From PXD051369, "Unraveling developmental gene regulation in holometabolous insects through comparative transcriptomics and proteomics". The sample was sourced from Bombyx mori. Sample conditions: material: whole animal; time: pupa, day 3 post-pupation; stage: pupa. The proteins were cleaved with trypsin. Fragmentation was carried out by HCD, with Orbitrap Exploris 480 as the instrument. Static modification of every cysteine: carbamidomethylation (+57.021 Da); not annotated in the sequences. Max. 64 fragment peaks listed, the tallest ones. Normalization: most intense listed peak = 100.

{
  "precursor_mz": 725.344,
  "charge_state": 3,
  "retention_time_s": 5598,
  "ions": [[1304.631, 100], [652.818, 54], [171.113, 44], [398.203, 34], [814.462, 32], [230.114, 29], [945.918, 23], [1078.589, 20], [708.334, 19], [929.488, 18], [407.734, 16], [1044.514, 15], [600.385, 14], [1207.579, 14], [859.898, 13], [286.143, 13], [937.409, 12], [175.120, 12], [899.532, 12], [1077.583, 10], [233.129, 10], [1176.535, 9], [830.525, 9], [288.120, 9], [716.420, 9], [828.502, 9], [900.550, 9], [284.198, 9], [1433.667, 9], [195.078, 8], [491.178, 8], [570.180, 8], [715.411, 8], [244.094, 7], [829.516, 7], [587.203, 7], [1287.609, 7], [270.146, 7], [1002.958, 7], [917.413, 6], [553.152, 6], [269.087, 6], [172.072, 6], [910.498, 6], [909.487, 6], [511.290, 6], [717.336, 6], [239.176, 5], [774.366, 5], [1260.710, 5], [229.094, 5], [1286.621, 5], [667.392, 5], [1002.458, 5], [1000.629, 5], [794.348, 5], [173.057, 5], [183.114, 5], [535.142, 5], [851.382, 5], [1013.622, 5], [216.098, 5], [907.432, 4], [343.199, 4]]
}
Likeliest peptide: GLLGDGNNEPYDDFRLPN[Ammonia-loss]GK (moderate)
Observed mass: 2173.010 Da
What each peak is: [(171.11, "b2"), (172.07, "internal-GN"), (173.06, "internal-GD"), (195.08, "internal-PN[Ammonia-loss]"), (216.10, "internal-NE-CO"), (229.09, "internal-NN"), (244.09, "internal-NE"), (284.20, "b3"), (286.14, "internal-LGD"), (398.20, "y4"), (407.73, "y7²⁺"), (491.18, "internal-PYDD"), (511.29, "y5"), (652.82, "y11²⁺"), (667.39, "y6"), (708.33, "y12-H2O²⁺"), (717.34, "y12²⁺"), (774.37, "y13²⁺"), (794.35, "internal-PYDDFR"), (814.46, "y7"), (851.38, "y15-NH3²⁺"), (859.90, "y15²⁺"), (917.41, "y16²⁺"), (929.49, "y8"), (937.41, "y17-NH3²⁺"), (945.92, "y17²⁺"), (1002.46, "y18²⁺"), (1002.96, "y18²⁺ M+1"), (1044.51, "y9"), (1207.58, "y10"), (1286.62, "y11-H2O"), (1287.61, "y11-NH3"), (1304.63, "y11"), (1433.67, "y12")]